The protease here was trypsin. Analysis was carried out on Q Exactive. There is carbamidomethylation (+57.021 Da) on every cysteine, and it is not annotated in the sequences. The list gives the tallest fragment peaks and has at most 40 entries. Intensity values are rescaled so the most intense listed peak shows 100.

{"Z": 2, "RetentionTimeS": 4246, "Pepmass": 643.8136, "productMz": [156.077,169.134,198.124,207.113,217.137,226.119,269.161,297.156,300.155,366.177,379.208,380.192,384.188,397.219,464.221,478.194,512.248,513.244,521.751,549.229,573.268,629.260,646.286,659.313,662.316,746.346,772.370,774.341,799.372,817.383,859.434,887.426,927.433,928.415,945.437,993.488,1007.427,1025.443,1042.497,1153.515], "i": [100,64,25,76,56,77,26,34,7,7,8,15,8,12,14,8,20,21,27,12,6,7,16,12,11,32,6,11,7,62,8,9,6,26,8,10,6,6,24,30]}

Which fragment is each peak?
m/z 156.077: y1
m/z 198.124: int PQ-CO
m/z 217.137: a2
m/z 226.119: int PQ
m/z 269.161: y2
m/z 297.156: int PQA
m/z 379.208: y3-H2O
m/z 380.192: y3-NH3
m/z 384.188: int PQAS
m/z 397.219: y3
m/z 464.221: y8-H2O++
m/z 478.194: int SFDQ
m/z 512.248: y4
m/z 521.751: y9++
m/z 646.286: int PQASFD
m/z 659.313: y5
m/z 746.346: y6
m/z 799.372: y7-H2O
m/z 817.383: y7
m/z 927.433: y8-H2O
m/z 928.415: y8-NH3
m/z 945.437: y8
m/z 1042.497: y9

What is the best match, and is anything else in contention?
IMPQASFDQLH
Probability correct: 99%
Other candidates: nothing close

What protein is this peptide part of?
Albumin 1 (alb1, P21848), residues 436 to 446 (not unique: other genes encoding it, 1).

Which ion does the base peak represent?
At m/z 156.077 the ion is y1, which denotes the last residue (H), charge 1+.

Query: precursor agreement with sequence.
Error in ppm: +0.1 (calculated m/z 643.8135).